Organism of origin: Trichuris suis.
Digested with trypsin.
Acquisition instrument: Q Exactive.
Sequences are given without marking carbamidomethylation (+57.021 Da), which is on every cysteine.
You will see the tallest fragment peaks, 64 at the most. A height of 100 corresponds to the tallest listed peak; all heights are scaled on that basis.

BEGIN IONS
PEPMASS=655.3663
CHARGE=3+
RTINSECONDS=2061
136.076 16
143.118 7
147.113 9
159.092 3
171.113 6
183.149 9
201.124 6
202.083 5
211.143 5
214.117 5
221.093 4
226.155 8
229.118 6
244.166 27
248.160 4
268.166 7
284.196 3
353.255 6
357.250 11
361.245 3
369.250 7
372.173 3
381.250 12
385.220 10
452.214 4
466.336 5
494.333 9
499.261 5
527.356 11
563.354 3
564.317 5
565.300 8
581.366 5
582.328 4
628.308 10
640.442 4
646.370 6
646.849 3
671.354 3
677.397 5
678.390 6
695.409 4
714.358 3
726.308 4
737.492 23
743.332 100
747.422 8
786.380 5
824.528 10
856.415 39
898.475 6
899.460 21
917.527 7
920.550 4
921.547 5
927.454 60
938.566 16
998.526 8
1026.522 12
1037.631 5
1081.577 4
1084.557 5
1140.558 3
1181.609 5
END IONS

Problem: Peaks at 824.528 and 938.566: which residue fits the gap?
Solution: Gap of 114.038 observed, consistent with residue mass 114.043 for asparagine (N).

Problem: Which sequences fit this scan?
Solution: RLDNEDIAVNSPIGLLPK
Estimated probability: 99%
Competing matches: nothing close

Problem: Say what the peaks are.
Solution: 143.118 internal AV-CO; 147.113 y1; 171.113 internal AV; 183.149 internal PI-CO; 201.124 internal LD-CO; 202.083 internal NS; 211.143 internal PI; 214.117 internal VN; 229.118 internal LD; 244.166 y2; 268.166 internal PIG; 284.196 internal IAV; 357.250 y3; 369.250 y7++; 372.173 b6++; 381.250 internal PIGL; 385.220 b3; 494.333 internal PIGLL; 499.261 b4; 527.356 y5; 628.308 b5; 640.442 y6; 726.308 b6-NH3; 737.492 y7; 743.332 b6; 824.528 y8; 856.415 b7; 899.460 a8; 920.550 y9-H2O; 921.547 y9-NH3; 927.454 b8; 938.566 y9; 998.526 a9; 1026.522 b9; 1037.631 y10; 1140.558 b10
Apparently also in the isolation window: KPWALTFSFGR (2+), giving 226.155 b2; 714.358 y6; 898.475 y8; 1084.557 y9; 1181.609 y10